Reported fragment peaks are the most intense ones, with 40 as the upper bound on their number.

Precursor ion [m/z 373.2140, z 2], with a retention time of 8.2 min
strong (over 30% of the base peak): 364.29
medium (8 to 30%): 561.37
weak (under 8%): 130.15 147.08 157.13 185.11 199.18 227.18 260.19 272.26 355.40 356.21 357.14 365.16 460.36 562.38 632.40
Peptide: IATQNAK - firm
Precursor error: +0.6 ppm | Matched intensity: 88% | Bond coverage: 3 of 6 | Stretches of unproven order: T3-A6
Annotated peaks: 147.08 [y1]; 157.13 [a2]; 185.11 [b2]; 364.29 [precursor-H2O²⁺]; 561.37 [y5]; 562.38 [y5 isotope]; 632.40 [y6]

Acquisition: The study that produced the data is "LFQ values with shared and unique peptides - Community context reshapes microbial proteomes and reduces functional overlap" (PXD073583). Cell pellets sonicated, proteins separated by SDS-PAGE with in-gel digestion, or S-Trap plus basic pH reversed-phase fractionation for pairwise pellets; supernatants enriched with StrataClean beads then gel. C18 nanoLC, CID data-dependent MS/MS on LTQ Orbitrap, Velos Pro or Elite. The digestion used trypsin. Fragmented by CID. Low-resolution MS/MS; allow 0.5 m/z on fragment masses.